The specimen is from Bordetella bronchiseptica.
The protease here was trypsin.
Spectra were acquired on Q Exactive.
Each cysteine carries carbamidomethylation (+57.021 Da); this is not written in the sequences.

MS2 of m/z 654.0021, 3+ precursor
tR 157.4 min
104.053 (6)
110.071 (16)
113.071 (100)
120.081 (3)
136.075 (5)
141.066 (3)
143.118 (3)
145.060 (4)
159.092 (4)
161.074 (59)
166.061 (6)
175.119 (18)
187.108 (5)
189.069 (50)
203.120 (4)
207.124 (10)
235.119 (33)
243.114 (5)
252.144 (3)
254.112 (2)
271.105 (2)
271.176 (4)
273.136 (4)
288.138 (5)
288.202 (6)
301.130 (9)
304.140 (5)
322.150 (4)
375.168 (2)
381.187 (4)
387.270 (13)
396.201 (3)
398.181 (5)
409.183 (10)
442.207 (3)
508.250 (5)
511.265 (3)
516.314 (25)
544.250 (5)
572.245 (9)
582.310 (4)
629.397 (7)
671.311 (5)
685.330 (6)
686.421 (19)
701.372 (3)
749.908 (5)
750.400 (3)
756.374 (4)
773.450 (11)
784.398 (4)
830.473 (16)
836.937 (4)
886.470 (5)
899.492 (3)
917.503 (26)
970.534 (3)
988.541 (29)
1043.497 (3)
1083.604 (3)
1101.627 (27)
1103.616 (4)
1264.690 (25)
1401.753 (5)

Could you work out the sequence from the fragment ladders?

The 3+ precursor ion, m/z 654.0021, has neutral mass 1958.984 Da.

Here is the y series, read from the C-terminus and starting from water plus a proton (19.018):
y1 175.119: +156.101 = R
y2 288.202: +113.083 = L/I
y3 387.270: +99.068 = V
y4 516.314: +129.044 = E
y5 629.397: +113.083 = L/I
y6 686.421: +57.024 = G
y7 773.450: +87.029 = S
y8 830.473: +57.023 = G
y9 917.503: +87.030 = S
y10 988.541: +71.038 = A
y11 1101.627: +113.086 = L/I
y12 1264.690: +163.063 = Y
y13 1401.753: +137.063 = H
From the last y ion to the whole peptide (MH+): 558.24 = an unread stretch

Start at 1.007 (a proton) and follow the b series from the N-terminus:
b2 189.069: +188.062 = a mass that would fit G + M, or S + T
b3 288.138: +99.069 = V
b4 375.168: +87.030 = S
b ion 1043.497: +668.329 = an unread stretch

Joining the ladders at b 375.168 and y 1401.753: 184.08 = a mass that would fit P + S

So far the sequence reads <gap 188.062>VS<gap 184.08>HYLASGSGLEVLR, with masses in place of the unread parts. Mass does not tell L from I, so L stands for either.

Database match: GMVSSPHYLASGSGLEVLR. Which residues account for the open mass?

188.062 Da is GM, whose residues add up to 188.062.
184.08 Da is SP, whose residues add up to 184.085.
The whole peptide comes to 1958.988 Da, against 1958.984 measured.

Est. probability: 99%
Peak annotations: 104.053 (immonium M), 110.071 (immonium H), 136.075 (immonium Y), 145.060 (internal SG), 161.074 (a2), 175.119 (y1), 187.108 (internal VS), 189.069 (b2), 207.124 (internal PH-CO), 235.119 (internal PH), 271.176 (y2-NH3), 273.136 (internal HY-CO), 288.138 (b3), 288.202 (y2), 301.130 (internal HY), 304.140 (internal SPH-H2O), 322.150 (internal SPH), 375.168 (b4), 387.270 (y3), 398.181 (internal PHY), 409.183 (internal SSPH), 511.265 (internal PHYL), 516.314 (y4), 629.397 (y5), 686.421 (y6), 701.372 (y13++), 749.908 (y14++), 773.450 (y7), 830.473 (y8), 836.937 (y16++), 886.470 (y17++), 899.492 (y9-H2O), 917.503 (y9), 970.534 (y10-H2O), 988.541 (y10), 1043.497 (b10), 1083.604 (y11-H2O), 1101.627 (y11), 1264.690 (y12), 1401.753 (y13)